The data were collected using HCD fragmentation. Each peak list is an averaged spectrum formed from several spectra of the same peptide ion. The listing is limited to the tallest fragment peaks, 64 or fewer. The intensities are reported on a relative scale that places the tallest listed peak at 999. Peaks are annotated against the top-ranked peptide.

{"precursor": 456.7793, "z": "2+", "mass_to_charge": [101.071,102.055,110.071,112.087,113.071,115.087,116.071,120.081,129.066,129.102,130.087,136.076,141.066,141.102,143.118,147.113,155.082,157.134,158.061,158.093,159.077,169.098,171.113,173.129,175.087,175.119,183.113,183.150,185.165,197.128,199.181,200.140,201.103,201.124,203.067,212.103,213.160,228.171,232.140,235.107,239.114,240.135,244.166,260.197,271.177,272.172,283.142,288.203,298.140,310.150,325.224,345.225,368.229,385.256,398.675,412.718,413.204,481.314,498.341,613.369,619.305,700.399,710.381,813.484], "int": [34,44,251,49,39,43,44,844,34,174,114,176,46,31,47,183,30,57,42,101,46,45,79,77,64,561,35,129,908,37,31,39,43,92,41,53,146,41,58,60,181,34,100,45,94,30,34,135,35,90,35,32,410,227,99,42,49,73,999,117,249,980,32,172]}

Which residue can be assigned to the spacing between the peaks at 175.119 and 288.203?
Taking the difference yields 113.084, in agreement with leucine or isoleucine (L/I), residue mass 113.084.

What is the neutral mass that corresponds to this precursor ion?
Subtract 1.00728 from the m/z and multiply the result by 2: 911.544 Da.

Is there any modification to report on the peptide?
Nope.

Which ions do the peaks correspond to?
175.119 (y1), 288.203 (y2), 385.256 (y3), 498.341 (y4), 613.369 (y5), 700.399 (y6), 813.484 (y7), 213.160 (b2), 158.093 (y1-NH3), 271.177 (y2-NH3), 368.229 (y3-NH3), 481.314 (y4-NH3), 185.165 (a2), 173.129 (internal-IS-CO), 183.113 (internal-IS-H2O), 201.124 (internal-IS), 203.067 (internal-SD), 413.204 (internal-SDLP), 112.087 (R-NH3 immonium)

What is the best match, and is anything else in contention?
VISDLPLR
Conf.: 99%
Runners-up: none

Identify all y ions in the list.
y1, y2, y3, y4, y5, y6 and y7.